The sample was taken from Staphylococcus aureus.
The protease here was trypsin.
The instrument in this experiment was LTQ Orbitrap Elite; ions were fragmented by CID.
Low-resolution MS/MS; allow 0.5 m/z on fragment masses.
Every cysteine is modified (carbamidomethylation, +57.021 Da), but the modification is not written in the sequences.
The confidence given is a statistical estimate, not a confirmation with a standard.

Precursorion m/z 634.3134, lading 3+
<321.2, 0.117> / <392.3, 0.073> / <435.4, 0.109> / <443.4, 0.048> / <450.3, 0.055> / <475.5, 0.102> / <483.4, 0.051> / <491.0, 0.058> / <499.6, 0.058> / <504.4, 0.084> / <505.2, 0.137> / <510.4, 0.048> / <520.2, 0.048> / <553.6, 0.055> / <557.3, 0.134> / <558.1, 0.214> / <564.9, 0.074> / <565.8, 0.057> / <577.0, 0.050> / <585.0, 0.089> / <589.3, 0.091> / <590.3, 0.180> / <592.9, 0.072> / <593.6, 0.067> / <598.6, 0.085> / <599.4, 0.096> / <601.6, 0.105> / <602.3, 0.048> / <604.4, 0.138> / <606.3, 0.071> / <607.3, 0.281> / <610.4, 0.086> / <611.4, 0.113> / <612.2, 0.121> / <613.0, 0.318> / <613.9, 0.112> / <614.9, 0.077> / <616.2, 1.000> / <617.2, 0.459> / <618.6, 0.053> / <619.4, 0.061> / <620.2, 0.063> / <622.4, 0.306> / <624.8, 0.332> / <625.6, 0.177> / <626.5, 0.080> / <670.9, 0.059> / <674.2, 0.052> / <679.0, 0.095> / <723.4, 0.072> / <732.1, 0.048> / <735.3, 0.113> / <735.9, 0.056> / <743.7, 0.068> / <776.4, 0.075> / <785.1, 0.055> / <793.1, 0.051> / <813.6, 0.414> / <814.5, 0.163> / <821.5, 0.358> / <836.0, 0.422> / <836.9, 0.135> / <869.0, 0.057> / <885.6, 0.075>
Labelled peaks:
- y4, 504.4
- y7^2, 435.4
- y9^2, 557.3
- y11^2, 670.9
- y12^2, 735.3
- y13^2, 785.1
- y14^2, 813.6
- b6, 674.2
Peptide call: M(+15.99)QGVEIDDKHVEVMVR
ID confidence: possible
Lower-ranked matches: MQGVEIDDKHVEVM(+15.99)VR (possible)
Measured neutral mass: 1899.918 Da